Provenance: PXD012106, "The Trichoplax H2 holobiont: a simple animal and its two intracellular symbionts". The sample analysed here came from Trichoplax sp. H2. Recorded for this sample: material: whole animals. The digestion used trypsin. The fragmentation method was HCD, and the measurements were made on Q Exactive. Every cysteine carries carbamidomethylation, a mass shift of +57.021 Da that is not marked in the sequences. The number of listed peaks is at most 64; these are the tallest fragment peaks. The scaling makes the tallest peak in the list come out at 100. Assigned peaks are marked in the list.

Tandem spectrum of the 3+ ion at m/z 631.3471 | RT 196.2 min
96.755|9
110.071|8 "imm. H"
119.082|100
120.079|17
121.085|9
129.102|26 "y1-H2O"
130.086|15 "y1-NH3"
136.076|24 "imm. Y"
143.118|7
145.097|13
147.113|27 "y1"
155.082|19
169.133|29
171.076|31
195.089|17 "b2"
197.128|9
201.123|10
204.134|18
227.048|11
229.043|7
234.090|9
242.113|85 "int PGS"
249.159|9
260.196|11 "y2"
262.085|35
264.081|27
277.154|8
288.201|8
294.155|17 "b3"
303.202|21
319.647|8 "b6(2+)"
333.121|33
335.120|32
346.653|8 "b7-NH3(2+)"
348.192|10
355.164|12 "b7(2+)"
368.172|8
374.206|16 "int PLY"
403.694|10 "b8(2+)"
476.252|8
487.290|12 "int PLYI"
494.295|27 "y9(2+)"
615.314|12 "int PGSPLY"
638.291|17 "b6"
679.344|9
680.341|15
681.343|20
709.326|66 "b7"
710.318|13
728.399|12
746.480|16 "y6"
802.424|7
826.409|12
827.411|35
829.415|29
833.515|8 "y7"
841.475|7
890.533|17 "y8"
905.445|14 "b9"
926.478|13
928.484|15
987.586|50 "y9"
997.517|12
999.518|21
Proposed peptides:
  GHVTQDAPVPGSPLYIIK (near certain)
Molecular formula: C87H138N22O25 | Monoisotopic mass: 1891.0203 Da | Bond coverage: 11 of 17